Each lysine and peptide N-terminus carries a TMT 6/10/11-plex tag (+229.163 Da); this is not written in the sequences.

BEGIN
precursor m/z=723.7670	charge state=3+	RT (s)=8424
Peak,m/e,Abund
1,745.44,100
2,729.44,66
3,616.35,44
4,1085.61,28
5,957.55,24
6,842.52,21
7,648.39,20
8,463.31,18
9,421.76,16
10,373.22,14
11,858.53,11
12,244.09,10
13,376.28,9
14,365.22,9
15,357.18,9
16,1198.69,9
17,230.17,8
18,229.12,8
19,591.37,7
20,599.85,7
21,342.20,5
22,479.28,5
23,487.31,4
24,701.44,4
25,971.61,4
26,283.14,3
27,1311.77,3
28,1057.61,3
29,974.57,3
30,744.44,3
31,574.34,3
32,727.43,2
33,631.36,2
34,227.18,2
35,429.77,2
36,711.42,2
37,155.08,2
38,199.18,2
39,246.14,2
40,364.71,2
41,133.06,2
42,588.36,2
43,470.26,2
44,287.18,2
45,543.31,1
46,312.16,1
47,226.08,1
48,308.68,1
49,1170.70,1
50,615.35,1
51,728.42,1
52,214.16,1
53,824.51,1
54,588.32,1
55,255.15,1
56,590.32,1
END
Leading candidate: GSLEILDQLLLPGQSK - almost certain, 99%
Chemical formula: C92[13C]8H171N21[15N]2O29 | Calculated mass: 2168.2822 Da | Precursor error: -1.4 ppm | Bond coverage: 13 of 15 | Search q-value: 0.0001 | Protein match: Methylthioribose-1-phosphate isomerase (CG11334, Q9V9X4) | Location: 11-26 | Organism: Drosophila melanogaster | Measured neutral mass: 2168.279 Da
Identified fragments: y1 (376.28), y2 (463.31), y3 (591.37), y4 (648.39), y5 (745.44), y5 2+ (373.22), y6 (858.53), y6 2+ (429.77), y7 (971.61), b3 (487.31), b4 (616.35), b5 (729.44), b6 (842.52), b7 (957.55), b8 (1085.61), b9 (1198.69), b10 (1311.77), y3-NH3 (574.34), y3-H2O 2+ (287.18), y4-NH3 (631.36), y5-H2O (727.43), y5-NH3 (728.42), y5-NH3 2+ (364.71), b5-H2O (711.42), b6-H2O (824.51), a4 (588.36), a5 (701.44), a8 (1057.61), a9 (1170.70), int(PG) (155.08), int(IL-CO) (199.18), int(IL) (227.18), int(LD) (229.12), int(DQ) (244.09), int(PGQ) (283.14), int(ILD) (342.20), int(LDQ) (357.18), int(ILDQ) (470.26), cleaved tag (230.17)

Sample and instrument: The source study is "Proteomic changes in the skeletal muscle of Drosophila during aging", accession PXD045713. The sample was taken from Drosophila melanogaster. Sample details: run type: fraction series; strain: w1118; material: thorax (skeletal muscle), male; mixed conditions: age 1 week and 8 weeks; fraction: 6. Protease: trypsin. Spectra were acquired by HCD fragmentation; the instrument was Orbitrap Fusion.